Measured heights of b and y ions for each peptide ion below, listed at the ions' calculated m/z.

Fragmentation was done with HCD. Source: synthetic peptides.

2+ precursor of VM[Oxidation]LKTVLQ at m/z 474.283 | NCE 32
• [147.076]=1.00 (y1)
• [247.111]=0.29 (b2)
• [260.160]=0.23 (y2)
• [360.195]=0.07 (b3)
• [588.372]=0.11 (y5)
• [589.338]=0.15 (b5)
• [688.406]=0.18 (b6)
• [701.456]=0.22 (y6)
• [801.490]=0.09 (b7)
• [848.491]=0.09 (y7)

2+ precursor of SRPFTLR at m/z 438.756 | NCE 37
• [175.119]=0.52 (y1)
• [244.140]=0.25 (b2)
• [288.203]=0.04 (y2)
• [295.158]=0.01 (b5(2+))
• [317.190]=0.19 (y5(2+))
• [389.251]=0.15 (y3)
• [395.240]=0.03 (y6(2+))
• [488.262]=0.10 (b4)
• [536.319]=0.22 (y4)
• [589.309]=0.20 (b5)
• [633.372]=1.00 (y5)
• [702.393]=0.07 (b6)

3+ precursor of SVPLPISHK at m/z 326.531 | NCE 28
• [147.113]=0.11 (y1)
• [187.108]=0.17 (b2)
• [284.172]=0.13 (y2)
• [291.174]=0.18 (y5(2+))
• [371.204]=0.29 (y3)
• [396.242]=0.01 (y7(2+))
• [397.245]=0.01 (b4)
• [484.288]=0.09 (y4)
• [581.341]=1.00 (y5)
• [694.413]=0.07 (b7)

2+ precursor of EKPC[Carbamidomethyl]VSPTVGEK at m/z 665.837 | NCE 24
• [147.113]=0.01 (y1)
• [258.145]=0.03 (b2)
• [333.177]=0.02 (y3)
• [537.268]=1.00 (y10(2+))
• [601.316]=0.05 (y11(2+))
• [614.297]=0.02 (b5)
• [630.346]=0.03 (y6)
• [717.378]=0.08 (y7)
• [816.446]=0.04 (y8)
• [976.477]=0.03 (y9)
• [1073.530]=0.50 (y10)
• [1184.562]=0.01 (b11)

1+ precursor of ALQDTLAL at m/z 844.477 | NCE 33
• [185.128]=0.46 (b2)
• [203.139]=0.14 (y2)
• [313.187]=0.49 (b3)
• [428.214]=0.38 (b4)
• [529.262]=1.00 (b5)
• [642.346]=0.36 (b6)
• [713.383]=0.11 (b7)

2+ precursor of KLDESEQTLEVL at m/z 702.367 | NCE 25
• [132.102]=0.08 (y1)
• [231.170]=0.35 (y2)
• [357.213]=0.02 (b3)
• [360.213]=0.05 (y3)
• [466.222]=0.10 (b8(2+))
• [473.297]=0.01 (y4)
• [486.256]=0.04 (b4)
• [522.764]=0.13 (b9(2+))
• [573.288]=0.07 (b5)
• [587.285]=0.51 (b10(2+))
• [636.820]=0.12 (b11(2+))
• [830.389]=0.11 (b7)
• [931.437]=0.24 (b8)
• [1044.521]=0.29 (b9)
• [1173.563]=1.00 (b10)
• [1272.632]=0.10 (b11)

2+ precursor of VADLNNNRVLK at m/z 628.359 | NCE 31
• [147.113]=1.00 (y1)
• [171.113]=0.33 (b2)
• [260.197]=0.17 (y2)
• [286.140]=0.67 (b3)
• [485.793]=0.33 (y8(2+))
• [543.307]=0.50 (y9(2+))
• [578.825]=0.67 (y10(2+))
• [857.495]=0.50 (y7)
• [1085.606]=0.33 (y9)
• [1109.606]=0.67 (b10)

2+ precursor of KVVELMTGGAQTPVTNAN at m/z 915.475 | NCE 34
• [133.061]=0.44 (y1)
• [204.098]=0.57 (y2)
• [228.171]=0.07 (b2)
• [318.141]=0.23 (y3)
• [327.239]=0.29 (b3)
• [419.188]=0.57 (y4)
• [456.282]=0.28 (b4)
• [493.771]=0.05 (b10(2+))
• [557.800]=0.07 (b11(2+))
• [569.366]=0.53 (b5)
• [608.324]=0.26 (b12(2+))
• [615.310]=1.00 (y6)
• [700.406]=0.60 (b6)
• [716.357]=0.19 (y7)
• [801.454]=0.39 (b7)
• [858.475]=0.22 (b8)
• [915.497]=0.85 (b9)
• [986.534]=0.57 (b10)
• [1114.593]=0.63 (b11)
• [1215.640]=0.79 (b12)
• [1411.761]=0.12 (b14)

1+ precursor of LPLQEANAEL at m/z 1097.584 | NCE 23
• [452.287]=0.12 (b4)
• [581.329]=0.29 (b5)
• [646.304]=0.04 (y6)
• [652.366]=0.31 (b6)
• [766.409]=0.33 (b7)
• [774.363]=0.12 (y7)
• [837.446]=0.66 (b8)
• [887.447]=0.06 (y8)
• [966.489]=1.00 (b9)
• [984.500]=0.13 (y9)